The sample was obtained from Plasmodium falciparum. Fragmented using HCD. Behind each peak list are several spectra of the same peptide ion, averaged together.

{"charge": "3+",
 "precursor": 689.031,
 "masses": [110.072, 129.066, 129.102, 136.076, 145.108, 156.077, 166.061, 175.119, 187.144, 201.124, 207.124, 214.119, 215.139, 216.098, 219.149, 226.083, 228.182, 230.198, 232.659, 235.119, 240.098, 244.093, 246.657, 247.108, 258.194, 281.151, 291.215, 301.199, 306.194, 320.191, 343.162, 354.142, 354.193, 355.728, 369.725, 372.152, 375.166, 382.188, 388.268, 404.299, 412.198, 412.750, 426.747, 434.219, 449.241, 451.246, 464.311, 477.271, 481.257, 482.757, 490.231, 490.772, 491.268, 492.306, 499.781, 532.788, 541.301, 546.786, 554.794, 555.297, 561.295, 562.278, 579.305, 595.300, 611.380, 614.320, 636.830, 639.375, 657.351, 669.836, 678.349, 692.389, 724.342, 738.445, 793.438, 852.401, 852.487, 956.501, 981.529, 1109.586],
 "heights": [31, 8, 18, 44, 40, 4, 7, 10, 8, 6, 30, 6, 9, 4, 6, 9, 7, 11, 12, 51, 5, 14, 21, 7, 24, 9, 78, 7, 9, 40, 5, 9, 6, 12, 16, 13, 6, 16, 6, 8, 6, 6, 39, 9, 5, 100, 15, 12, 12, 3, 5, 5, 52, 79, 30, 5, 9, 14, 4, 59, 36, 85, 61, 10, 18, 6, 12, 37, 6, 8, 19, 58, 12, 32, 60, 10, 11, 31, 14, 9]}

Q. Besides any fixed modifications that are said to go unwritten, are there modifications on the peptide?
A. Yes. To report: an iTRAQ 4-plex tag on the N-terminus, carbamidomethylation on C13 and an iTRAQ 4-plex tag on K14.

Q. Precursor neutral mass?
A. The calculation (m/z − 1.00728) × 3 returns 2064.071 Da.

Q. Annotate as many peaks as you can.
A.
mz,ion
291.215,y1 +K(+144.10)
451.246,y2 +C(+57.02)
579.305,y3 +Q
692.389,y4 +I
793.438,y5 +T
956.501,y6 +Y
258.194,b1 +(+144.10)-I
492.306,b3 +PH
246.657,b3++
639.375,b4 +F
320.191,b4++
738.445,b5 +V
369.725,b5++
852.487,b6 +N
426.747,b6++
981.529,b7 +E
491.268,b7++
1109.586,b8 +Q
555.297,b8++
636.830,b9++ +Y
434.219,y2-NH3
561.295,y3-H2O
562.278,y3-NH3
482.757,b7-NH3++
546.786,b8-NH3++
678.349,b10-H2O++
230.198,a1
464.311,a3
611.380,a4
187.144,internal TI-CO
207.124,internal PH-CO
214.119,internal VN
215.139,internal TI
216.098,internal NE-CO
226.083,internal NE-H2O
235.119,internal PH
244.093,internal NE
343.162,internal VNE
354.142,internal NEQ-H2O
372.152,internal NEQ
382.188,internal PHF
481.257,internal PHFV
490.231,internal FVNE
595.300,internal PHFVN
724.342,internal PHFVNE
110.072,immonium H
136.076,immonium Y
145.108,intact tag

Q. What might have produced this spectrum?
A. (+144.10)-IPHFVNEQYTIQC(+57.02)K(+144.10) (confidence 99%)